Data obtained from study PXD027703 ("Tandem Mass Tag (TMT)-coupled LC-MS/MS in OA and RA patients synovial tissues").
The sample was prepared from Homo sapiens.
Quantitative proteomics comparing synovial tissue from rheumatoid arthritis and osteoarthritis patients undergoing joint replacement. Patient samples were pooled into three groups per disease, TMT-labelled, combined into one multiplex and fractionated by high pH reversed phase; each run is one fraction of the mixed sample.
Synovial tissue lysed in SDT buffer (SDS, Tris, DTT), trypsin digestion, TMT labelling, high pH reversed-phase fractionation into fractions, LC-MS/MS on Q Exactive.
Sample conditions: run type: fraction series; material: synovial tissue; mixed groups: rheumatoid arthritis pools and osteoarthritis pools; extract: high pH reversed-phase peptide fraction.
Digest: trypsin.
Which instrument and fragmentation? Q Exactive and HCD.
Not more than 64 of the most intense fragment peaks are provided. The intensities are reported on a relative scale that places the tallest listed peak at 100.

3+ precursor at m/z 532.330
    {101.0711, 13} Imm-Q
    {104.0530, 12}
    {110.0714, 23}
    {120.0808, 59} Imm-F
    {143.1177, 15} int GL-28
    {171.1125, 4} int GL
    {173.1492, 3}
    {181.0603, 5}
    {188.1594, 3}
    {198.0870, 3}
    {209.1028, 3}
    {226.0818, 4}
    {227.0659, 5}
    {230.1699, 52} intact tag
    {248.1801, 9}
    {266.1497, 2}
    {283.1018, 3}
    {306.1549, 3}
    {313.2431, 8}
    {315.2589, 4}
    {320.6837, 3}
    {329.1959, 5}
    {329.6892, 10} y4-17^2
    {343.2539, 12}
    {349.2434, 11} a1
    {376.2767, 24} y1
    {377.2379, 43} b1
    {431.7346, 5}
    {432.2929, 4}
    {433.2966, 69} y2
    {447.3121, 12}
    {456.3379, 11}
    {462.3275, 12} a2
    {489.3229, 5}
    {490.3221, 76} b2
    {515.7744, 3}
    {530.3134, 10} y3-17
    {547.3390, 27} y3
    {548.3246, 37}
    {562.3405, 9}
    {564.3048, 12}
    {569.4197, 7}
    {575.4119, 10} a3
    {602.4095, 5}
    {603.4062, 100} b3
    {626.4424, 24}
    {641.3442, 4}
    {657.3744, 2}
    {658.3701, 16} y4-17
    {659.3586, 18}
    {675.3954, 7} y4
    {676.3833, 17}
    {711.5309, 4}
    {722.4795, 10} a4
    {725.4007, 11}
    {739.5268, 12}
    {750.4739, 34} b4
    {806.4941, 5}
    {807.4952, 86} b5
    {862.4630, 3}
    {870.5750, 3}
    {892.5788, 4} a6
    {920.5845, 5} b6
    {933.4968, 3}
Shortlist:
* (tmt)-FLLFGLQNGK(tmt) [0.99]
Mods: a TMT 6/10/11-plex tag on the N-terminus and a TMT 6/10/11-plex tag on K10; Calculated mass: 1593.9648 Da; Intensity explained: 68%; Backbone bonds with an ion: 9 of 9; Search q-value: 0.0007; Species: Homo sapiens; Observed mass: 1593.968 Da; Residues whose order the peaks leave open: none